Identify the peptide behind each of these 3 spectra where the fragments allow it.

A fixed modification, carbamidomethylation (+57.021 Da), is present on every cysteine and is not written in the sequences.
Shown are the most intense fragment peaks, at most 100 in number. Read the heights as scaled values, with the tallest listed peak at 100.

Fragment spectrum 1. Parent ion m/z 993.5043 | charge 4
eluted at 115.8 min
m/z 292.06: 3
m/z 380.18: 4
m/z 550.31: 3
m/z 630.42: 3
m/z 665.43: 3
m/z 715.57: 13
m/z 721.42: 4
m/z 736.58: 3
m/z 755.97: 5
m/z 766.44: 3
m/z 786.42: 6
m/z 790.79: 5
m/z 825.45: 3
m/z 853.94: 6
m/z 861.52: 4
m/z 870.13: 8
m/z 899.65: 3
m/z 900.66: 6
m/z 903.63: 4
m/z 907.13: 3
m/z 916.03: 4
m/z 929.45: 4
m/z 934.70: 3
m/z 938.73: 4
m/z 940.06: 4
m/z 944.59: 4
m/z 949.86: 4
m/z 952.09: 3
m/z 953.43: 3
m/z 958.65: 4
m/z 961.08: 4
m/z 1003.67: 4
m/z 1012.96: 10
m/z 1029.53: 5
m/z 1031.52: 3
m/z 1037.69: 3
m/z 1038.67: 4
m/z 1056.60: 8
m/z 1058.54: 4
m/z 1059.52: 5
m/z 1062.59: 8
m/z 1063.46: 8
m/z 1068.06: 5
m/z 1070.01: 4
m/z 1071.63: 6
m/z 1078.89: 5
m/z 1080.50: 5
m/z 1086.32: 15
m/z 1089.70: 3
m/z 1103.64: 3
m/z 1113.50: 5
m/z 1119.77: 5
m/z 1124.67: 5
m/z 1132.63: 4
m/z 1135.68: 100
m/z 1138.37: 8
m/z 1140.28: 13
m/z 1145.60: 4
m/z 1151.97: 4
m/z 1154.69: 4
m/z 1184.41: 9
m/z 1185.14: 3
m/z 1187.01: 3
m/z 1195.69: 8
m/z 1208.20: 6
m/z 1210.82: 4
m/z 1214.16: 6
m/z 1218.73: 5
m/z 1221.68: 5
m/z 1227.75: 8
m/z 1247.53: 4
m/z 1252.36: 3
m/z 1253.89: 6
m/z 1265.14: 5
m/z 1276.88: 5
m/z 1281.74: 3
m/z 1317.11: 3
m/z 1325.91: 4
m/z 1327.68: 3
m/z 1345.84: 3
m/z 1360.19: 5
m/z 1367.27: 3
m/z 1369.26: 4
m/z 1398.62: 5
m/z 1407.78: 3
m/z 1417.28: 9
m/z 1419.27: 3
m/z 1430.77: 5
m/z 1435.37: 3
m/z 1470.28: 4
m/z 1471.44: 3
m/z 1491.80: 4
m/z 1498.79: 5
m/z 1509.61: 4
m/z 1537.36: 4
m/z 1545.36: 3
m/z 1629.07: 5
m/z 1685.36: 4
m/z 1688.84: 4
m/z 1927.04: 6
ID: VEADVSLPSMQGDLKTTDLSIQSPSADLEVQAGQVNVK picked at isotope +1
Reliability: 80%
Next best: VEADVSLPSMQGDLKTTDLSIQ[Deamidated]SPSADLEVQAGQVNVK - 5%; other - 15%
The 1 Da shift has two readings: isotope or deamidation.
Taxon: Homo sapiens
Assigned peaks under the best match: y7 at 715.57 | y10 at 1071.63 | y11 at 1184.41 | y31+++ at 1086.32 | y32++ at 1685.36 | b10 at 1029.53 | b11-NH3 at 1140.28

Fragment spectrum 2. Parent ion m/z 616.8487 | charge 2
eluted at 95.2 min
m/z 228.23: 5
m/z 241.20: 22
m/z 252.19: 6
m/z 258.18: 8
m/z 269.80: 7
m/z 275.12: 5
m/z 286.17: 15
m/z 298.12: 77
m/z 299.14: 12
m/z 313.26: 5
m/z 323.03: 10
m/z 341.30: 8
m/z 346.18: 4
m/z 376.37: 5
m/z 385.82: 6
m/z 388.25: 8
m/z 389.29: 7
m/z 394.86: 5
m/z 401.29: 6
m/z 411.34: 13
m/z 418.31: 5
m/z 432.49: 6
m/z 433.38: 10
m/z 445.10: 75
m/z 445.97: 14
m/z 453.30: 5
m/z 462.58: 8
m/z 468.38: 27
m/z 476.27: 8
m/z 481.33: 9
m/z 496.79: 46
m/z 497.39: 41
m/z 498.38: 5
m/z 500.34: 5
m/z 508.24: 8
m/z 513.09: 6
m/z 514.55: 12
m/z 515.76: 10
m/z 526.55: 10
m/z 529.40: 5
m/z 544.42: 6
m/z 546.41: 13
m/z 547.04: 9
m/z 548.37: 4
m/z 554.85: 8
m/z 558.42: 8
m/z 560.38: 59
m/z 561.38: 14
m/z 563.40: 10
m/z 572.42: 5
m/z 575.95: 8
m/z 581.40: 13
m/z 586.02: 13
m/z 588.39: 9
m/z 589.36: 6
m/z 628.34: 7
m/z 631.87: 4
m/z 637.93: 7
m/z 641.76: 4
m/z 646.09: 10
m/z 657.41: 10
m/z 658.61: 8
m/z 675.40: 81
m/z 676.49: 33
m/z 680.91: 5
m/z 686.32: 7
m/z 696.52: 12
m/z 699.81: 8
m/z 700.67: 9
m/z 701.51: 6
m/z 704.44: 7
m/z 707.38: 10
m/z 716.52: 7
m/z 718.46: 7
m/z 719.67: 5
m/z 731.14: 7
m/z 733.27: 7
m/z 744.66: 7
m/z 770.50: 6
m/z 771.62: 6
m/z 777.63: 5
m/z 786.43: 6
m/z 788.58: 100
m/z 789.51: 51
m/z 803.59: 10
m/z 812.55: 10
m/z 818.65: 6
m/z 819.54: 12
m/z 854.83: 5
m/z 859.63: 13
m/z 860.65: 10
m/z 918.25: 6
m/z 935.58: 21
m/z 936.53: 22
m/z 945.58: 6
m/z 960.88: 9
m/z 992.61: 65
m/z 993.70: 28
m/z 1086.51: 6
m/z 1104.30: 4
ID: [Formyl]-LVGFIDDAVKK
Reliability: 85%
Next best: other - 15%
Cleavages seen: 9 of 10
Taxon: Homo sapiens
Assigned peaks: y2 at 275.12 | y5 at 560.38 | y6 at 675.40 | y7 at 788.58 | y8 at 935.58 | y8++ at 468.38 | y9 at 992.61 | y9++ at 496.79 | y10++ at 546.41 | b2 at 241.20 | b3 at 298.12 | b5 at 558.42 | b8 at 859.63 | b10 at 1086.51 | y2-NH3 at 258.18 | y6-H2O at 657.41 | b4 or y4 at 445.10 | y5 M+1 at 561.38 | y6 M+1 at 676.49 | y7 M+1 at 789.51 | y9 M+1 at 993.70

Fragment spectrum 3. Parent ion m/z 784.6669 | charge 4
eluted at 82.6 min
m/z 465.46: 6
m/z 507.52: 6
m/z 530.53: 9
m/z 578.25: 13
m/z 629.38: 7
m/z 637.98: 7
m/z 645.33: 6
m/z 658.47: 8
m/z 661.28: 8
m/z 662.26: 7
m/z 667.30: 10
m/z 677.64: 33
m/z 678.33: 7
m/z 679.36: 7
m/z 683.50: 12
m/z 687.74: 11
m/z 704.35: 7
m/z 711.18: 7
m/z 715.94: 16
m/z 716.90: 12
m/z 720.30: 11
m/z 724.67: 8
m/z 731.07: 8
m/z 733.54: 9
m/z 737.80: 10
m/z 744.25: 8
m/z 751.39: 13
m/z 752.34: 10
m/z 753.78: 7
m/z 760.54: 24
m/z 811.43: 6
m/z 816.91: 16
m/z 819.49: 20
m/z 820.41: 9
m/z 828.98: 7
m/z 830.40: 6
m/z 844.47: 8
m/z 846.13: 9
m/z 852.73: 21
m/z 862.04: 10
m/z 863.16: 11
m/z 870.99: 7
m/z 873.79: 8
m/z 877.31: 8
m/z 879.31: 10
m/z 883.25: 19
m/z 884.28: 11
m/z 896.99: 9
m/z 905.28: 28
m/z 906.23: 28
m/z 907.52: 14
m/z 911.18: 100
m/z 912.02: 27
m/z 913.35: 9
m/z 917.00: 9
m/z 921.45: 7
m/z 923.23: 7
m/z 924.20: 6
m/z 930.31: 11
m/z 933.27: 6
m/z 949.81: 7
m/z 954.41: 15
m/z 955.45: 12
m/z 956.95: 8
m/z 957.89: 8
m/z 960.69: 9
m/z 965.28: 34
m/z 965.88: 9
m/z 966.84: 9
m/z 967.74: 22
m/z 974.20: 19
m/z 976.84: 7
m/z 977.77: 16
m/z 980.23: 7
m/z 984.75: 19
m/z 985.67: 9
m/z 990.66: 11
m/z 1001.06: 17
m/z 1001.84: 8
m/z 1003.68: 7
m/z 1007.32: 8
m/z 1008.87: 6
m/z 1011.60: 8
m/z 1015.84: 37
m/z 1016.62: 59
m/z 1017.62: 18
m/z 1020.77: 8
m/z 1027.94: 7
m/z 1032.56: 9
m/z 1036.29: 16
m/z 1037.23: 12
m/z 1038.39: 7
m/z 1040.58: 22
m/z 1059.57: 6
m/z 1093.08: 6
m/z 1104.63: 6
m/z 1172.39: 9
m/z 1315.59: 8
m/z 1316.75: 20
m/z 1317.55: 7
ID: KIYPTVNCQPLGMISLMKRPPGFSPFR picked at isotope +1
Reliability: 50%
Next best: KIYPTVN[Deamidated]CQPLGMISLMKRPPGFSPFR - 35%; other - 15%
Taxon: Homo sapiens
Assigned peaks under the best match: y13++ at 760.54 | y14++ at 816.91 | y16++ at 911.18 | y17++ at 967.74 | y18++ at 1015.84 | b9 at 1104.63 | b17++ at 974.20 | y18+++ or b12-H2O++ at 677.64 | y25+++ or b17-H2O++ at 965.28

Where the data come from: Source species: Homo sapiens. The sample: material: blood plasma, immunodepleted of 14 abundant proteins. Protease used: trypsin. Run on LTQ Orbitrap Elite, fragmented with CID. MS2 resolution: low (0.5 m/z tolerance).